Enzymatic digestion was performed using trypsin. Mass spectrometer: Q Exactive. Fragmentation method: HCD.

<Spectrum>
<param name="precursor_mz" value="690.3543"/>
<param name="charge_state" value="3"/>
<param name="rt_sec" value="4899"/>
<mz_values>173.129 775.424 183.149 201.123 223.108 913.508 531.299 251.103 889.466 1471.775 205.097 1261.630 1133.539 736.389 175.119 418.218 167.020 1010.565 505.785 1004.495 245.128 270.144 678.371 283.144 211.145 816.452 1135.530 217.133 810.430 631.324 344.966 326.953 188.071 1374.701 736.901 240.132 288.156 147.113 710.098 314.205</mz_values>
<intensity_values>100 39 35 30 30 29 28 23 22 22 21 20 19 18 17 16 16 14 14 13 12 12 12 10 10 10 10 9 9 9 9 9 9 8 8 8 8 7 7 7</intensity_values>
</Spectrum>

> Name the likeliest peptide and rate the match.
SLSYFPIKEDNPFLGWR - 99%

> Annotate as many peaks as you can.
{"173.129": "a2", "175.119": "y1", "183.149": "int PI-CO", "201.123": "b2", "211.145": "int PI", "217.133": "int FP-CO", "223.108": "int SY-CO", "245.128": "int FP", "251.103": "int SY", "270.144": "b3-H2O", "288.156": "b3", "418.218": "y3", "531.299": "y4", "631.324": "y10(2+)", "678.371": "y5", "736.389": "y12(2+)", "775.424": "y6", "889.466": "y7", "1004.495": "y8", "1133.539": "y9", "1261.630": "y10", "1374.701": "y11", "1471.775": "y12"}

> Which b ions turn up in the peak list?
b2 and b3.

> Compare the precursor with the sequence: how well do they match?
Calculated m/z 690.3545 implies an error of -0.4 ppm.

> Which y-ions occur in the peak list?
y1, y3, y4, y5, y6, y7, y8, y9, y10, y11 and y12.